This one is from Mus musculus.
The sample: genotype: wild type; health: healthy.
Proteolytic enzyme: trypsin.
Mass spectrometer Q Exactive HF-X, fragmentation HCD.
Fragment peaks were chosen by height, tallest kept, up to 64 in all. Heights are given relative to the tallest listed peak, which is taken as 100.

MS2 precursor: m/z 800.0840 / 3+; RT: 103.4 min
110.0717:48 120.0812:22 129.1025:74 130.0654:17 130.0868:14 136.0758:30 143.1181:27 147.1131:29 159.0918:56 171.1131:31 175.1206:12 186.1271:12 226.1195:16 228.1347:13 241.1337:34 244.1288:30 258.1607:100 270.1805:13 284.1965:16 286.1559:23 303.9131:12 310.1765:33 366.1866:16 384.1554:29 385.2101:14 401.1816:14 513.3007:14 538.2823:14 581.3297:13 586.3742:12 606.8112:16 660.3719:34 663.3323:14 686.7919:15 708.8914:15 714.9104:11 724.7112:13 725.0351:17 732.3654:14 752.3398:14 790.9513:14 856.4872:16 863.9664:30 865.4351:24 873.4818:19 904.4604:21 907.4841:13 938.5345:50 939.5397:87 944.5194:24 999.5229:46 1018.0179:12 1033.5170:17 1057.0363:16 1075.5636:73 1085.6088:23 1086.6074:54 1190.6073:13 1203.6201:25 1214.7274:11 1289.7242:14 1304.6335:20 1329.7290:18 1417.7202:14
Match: WVDPSSPVLLNDPILC(cam)DMAKK
Probability correct: 90%
Formula: C107H172N26O32S2
Theoretical neutral mass: 2397.2072 Da
Error: +9.6 ppm
Protein: Aldo-keto reductase family 1, member C19 (Akr1c19, G3X9Y6)
Location: 227-247
Fragment assignments: y1 at 147.1131; y6 at 752.3398; y7 at 865.4351; y9 at 1075.5636; y9^2 at 538.2823; y11 at 1304.6335; y12 at 1417.7202; y15^2 at 863.9664; y16^2 at 907.4841; y18^2 at 999.5229; y19^2 at 1057.0363; b2 at 286.1559; b3 at 401.1816; y1-H2O at 129.1025; y1-NH3 at 130.0868; a2 at 258.1607; int(PSSPVL) at 581.3297; immonium W at 159.0918